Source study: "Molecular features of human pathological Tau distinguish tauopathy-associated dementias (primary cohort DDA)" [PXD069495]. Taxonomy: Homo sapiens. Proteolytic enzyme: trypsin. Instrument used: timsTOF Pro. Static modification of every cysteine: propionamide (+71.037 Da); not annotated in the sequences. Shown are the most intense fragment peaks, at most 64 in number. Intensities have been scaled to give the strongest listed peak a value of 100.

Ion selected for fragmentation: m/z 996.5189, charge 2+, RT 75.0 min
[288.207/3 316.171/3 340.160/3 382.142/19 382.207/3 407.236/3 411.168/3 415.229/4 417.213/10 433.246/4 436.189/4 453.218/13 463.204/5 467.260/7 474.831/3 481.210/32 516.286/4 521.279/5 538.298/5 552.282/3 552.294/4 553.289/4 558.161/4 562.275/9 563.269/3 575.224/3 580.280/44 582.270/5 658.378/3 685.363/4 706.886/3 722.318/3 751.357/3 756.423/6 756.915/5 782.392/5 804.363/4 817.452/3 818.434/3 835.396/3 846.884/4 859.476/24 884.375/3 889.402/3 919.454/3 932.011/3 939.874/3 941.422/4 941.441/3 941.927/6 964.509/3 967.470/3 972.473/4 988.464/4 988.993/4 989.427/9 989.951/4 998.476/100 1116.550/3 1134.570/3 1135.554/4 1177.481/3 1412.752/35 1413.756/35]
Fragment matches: 407.236 y3+ +IM[Oxidation]K, 521.279 y4+ +N, 859.476 y7+ +PQL, 1412.752 y12+, 706.886 y12++, 756.423 y13++ +V, 382.142 b3+ +M[Oxidation]SF, 481.210 b4+ +V, 580.280 b5+ +V, 919.454 b8+ +PNQ, 417.213 b4-CH4SO+, 463.204 b4-H2O+, 516.286 b5-CH4SO+, 562.275 b5-H2O+, 1116.550 b10-NH3+, 453.218 a4+, 433.246 int(SFVV), 1413.756 y12+ M+1
Best candidate: M[Oxidation]SFVVPNQTLPQLNIM[Oxidation]K (prob. 0.90)
Mods: oxidation on M1 and oxidation on M16
Calculated mass: 1991.0220 Da
Intensity explained: 49%
Bond coverage: 7 of 16
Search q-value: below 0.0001
Protein's organism: Homo sapiens
Precursor neutral mass: 1991.023 Da
Residues whose order the peaks leave open: M1-F3, P6-Q8, T9-L10, P11-L13, I15-K17